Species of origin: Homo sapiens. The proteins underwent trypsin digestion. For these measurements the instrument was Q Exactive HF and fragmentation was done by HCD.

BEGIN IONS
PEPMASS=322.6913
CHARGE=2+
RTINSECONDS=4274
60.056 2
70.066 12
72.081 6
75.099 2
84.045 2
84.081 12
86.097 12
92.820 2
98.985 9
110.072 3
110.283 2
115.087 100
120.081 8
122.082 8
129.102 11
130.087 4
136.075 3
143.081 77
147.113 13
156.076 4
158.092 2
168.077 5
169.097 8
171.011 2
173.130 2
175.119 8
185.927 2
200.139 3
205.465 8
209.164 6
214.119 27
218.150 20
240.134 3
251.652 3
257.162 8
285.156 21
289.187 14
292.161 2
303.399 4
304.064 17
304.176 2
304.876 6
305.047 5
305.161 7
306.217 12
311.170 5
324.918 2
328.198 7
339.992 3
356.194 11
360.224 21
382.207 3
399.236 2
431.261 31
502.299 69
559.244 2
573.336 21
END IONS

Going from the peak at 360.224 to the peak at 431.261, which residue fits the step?
A gap of 71.037 fits alanine (A), residue mass 71.037.

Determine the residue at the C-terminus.
K, that is, lysine.

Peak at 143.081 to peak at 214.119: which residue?
Gap of 71.038 observed, consistent with residue mass 71.037 for alanine (A).

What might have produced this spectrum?
AAAAAAAK
Estimated probability: 0.99

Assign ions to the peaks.
y1	147.113
y2	218.150
y3	289.187
y4	360.224
y5	431.261
y6	502.299
y6++	251.652
y7	573.336
b2	143.081
b3	214.119
b4	285.156
b5	356.194
y1-H2O	129.102
y1-NH3	130.087
y2-H2O	200.139
a2	115.087
a4	257.162
a5	328.198
immonium K-NH3	84.081

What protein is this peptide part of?
Large ribosomal subunit protein eL14 (RPL14, P50914), residues 153 to 160; number of other genes with the same peptide: 8.